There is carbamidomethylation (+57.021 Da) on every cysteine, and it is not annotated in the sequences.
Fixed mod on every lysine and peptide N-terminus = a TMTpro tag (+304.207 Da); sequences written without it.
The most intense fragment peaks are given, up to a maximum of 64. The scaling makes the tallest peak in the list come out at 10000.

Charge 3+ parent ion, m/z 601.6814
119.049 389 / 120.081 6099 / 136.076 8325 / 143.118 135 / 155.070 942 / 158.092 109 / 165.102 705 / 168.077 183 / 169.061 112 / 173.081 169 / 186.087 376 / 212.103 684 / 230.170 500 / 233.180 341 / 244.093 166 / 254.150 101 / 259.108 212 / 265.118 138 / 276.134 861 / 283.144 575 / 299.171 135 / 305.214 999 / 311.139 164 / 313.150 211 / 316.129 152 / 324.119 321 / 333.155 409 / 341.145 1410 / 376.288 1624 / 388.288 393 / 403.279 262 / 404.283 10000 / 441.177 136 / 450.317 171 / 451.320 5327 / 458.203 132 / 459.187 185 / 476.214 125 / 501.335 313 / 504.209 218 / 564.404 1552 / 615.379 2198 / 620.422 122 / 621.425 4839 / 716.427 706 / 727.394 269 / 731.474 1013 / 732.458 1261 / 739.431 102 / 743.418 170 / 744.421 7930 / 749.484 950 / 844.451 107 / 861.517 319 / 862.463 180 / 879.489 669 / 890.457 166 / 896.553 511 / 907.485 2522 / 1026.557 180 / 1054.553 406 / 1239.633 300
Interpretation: VPNEYFQGLK
Confidence: very high
Elemental formula: C72[13C]14H133N15[15N]4O22
Calculated mass: 1802.0224 Da
Cleavages seen: 9 of 9
Source protein: Lumican (LUM, A0A9F2WFY0)
Residues: 227-236
Organism: Python bivittatus
Stretches of unproven order: none
Marked peaks: 120.08 -> imm(F) | 136.08 -> imm(Y) | 158.09 -> int. QG-CO | 186.09 -> int. QG | 212.10 -> int. PN | 244.09 -> int. NE | 276.13 -> int. FQ | 283.14 -> int. YF-CO | 299.17 -> int. QGL | 305.21 -> tag ion | 311.14 -> int. YF | 333.16 -> int. FQG | 341.15 -> int. PNE | 376.29 -> a(1) | 404.28 -> b(1) | 451.32 -> y(1) | 501.34 -> b(2) | 504.21 -> int. PNEY | 564.40 -> y(2) | 615.38 -> b(3) | 621.43 -> y(3) | 716.43 -> a(4) | 727.39 -> b(4)-NH3 | 731.47 -> y(4)-H2O | 732.46 -> y(4)-NH3 | 744.42 -> b(4) | 749.48 -> y(4) | 879.49 -> a(5) | 890.46 -> b(5)-NH3 | 896.55 -> y(5) | 907.49 -> b(5) | 1026.56 -> a(6) | 1054.55 -> b(6) | 1239.63 -> b(8)

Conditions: The biological source of the sample is Python bivittatus. Recorded for this sample: material: heart ventricle tissue; mixed: pooled feeding timepoints (TMT multiplex). The digesting enzyme was trypsin. Spectra were acquired on Q Exactive HF-X. Charge deconvolution was applied to those fragments whose charge was readable.